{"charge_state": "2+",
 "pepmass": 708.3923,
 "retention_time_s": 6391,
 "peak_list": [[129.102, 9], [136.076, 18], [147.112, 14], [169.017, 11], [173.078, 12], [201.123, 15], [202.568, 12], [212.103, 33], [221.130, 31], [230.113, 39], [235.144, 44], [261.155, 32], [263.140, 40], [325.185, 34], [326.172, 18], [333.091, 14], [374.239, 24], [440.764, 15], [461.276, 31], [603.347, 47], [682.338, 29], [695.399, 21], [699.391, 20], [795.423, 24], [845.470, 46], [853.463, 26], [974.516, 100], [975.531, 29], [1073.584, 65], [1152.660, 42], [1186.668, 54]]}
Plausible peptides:
- QTLVEEIAASINK: 99%
Molecular formula: C61H106N16O22
Theoretical neutral mass: 1414.7668 Da
Error: +2.3 ppm
Explained intensity: 67%
Bonds covered: 9 of 12
Source protein: Arginine--tRNA ligase (argS, Q932F6)
Organism: Staphylococcus aureus
Measured neutral mass: 1414.770 Da
Order not fixed by the main ion series: Q1-T2, E6-I7
Peak identities: 974.516: y9, 1073.584: y10, 1186.668: y11, 603.347: y6, 845.470: y8, 230.113: b2, 325.185: b3-H2O, 212.103: b2-H2O, 261.155: y2, 461.276: y4, 682.338: b6-H2O, 374.239: y3, 795.423: b7-H2O, 699.391: p-H2O++, 326.172: b3-NH3, 201.123: int SI, 147.112: y1, 129.102: y1-H2O

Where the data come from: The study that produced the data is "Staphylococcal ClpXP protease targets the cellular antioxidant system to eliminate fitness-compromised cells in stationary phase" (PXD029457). The biological material was derived from Staphylococcus aureus. The peptides result from digestion with trypsin. The instrument was Orbitrap Fusion Lumos.